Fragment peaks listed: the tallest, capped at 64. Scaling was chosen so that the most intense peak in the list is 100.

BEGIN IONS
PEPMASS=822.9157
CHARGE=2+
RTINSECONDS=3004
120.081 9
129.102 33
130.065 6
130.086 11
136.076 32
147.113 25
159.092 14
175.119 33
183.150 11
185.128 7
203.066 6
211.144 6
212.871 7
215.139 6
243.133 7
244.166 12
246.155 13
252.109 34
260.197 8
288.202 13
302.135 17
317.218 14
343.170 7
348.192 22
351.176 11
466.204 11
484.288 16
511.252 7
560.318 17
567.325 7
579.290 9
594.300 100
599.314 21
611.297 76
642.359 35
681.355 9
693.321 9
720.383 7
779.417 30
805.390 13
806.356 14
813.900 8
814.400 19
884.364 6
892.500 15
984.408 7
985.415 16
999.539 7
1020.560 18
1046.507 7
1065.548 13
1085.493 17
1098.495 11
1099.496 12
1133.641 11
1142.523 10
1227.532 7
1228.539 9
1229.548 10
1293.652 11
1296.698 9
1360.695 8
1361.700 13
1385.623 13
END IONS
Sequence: RIVDDWANDGWGLK [very high]
Mods: none
Elemental formula: C74H109N21O22
Monoisotopic mass: 1643.8056 Da
Precursor error: +6.8 ppm
Share of listed intensity explained: 24%
Bond coverage: 7 of 13
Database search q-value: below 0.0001
Source protein: Calnexin (CANX, P27824)
Measured neutral mass: 1643.817 Da
Order not fixed by the main ion series: R1-D4, W6-D9
Explained peaks: y1-H2O = 129.102, y1 = 147.113, b5 = 599.314, parent-NH3²⁺ = 814.400, b9 = 1085.493, y5 = 560.318, b4 = 484.288, imm. W = 159.092, y3 = 317.218, b12 = 1385.623, y1-NH3 = 130.086, b10 = 1142.523, b12²⁺ = 693.321, y2 = 260.197, parent-H2O²⁺ = 813.900, y9 = 1046.507

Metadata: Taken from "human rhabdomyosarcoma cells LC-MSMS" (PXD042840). Sample: Homo sapiens. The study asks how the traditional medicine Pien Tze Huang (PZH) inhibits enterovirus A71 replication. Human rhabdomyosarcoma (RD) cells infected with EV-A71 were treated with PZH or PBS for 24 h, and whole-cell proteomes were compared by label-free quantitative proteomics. Sample details: run type: blank. Proteins were subjected to digestion with trypsin. Tandem mass spectra were obtained on Q Exactive HF by means of HCD fragmentation.